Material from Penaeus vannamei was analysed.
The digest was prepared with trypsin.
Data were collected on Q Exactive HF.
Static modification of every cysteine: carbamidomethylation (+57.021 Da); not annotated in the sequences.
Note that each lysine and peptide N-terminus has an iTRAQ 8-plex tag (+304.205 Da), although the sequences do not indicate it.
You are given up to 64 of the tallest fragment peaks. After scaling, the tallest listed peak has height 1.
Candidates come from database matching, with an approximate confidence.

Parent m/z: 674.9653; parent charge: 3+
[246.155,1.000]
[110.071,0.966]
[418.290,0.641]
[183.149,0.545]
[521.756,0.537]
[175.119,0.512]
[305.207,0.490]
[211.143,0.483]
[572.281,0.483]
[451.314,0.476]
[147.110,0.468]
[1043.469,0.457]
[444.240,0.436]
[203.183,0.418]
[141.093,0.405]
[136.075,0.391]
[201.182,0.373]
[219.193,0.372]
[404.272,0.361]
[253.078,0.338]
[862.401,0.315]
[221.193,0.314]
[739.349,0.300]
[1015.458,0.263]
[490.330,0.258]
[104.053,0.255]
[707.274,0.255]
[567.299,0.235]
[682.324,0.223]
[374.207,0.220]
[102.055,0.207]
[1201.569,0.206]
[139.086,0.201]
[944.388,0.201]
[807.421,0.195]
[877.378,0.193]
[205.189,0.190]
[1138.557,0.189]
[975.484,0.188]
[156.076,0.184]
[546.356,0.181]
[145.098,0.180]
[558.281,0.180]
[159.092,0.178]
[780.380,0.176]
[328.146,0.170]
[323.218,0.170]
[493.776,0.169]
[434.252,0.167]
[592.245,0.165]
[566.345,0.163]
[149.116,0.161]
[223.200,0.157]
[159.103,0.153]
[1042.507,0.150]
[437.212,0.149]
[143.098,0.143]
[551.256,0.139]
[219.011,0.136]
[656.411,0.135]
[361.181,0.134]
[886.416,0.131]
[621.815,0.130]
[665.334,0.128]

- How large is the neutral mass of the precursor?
  By the relation M = (m/z − 1.00728) × 3, M is 2021.874 Da.

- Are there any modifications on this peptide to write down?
  Yes, deamidation on N3 and deamidation on N13.

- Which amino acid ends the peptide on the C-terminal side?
  Arginine, i.e. R.

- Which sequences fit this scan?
    FDN(deam)GFEMGLDCAN(deam)AR, 99%

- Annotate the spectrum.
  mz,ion
102.06,imm E
104.05,imm M
175.12,y1
246.16,y2
361.18,y3
567.30,b2
592.25,y5
682.32,b3
707.27,y6
739.35,b4
877.38,y8
886.42,b5
1015.46,b6

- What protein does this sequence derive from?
  Lipocalin/cytosolic fatty-acid binding domain-containing protein (C7M84_008704, A0A3R7QN91), residues 55 to 69.

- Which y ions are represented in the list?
  y1, y2, y3, y5, y6 and y8.

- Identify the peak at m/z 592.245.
  What appears at m/z 592.245 is y5, namely the last 5 residues (CANAR), charge 1+.

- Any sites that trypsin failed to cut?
  Count: 0.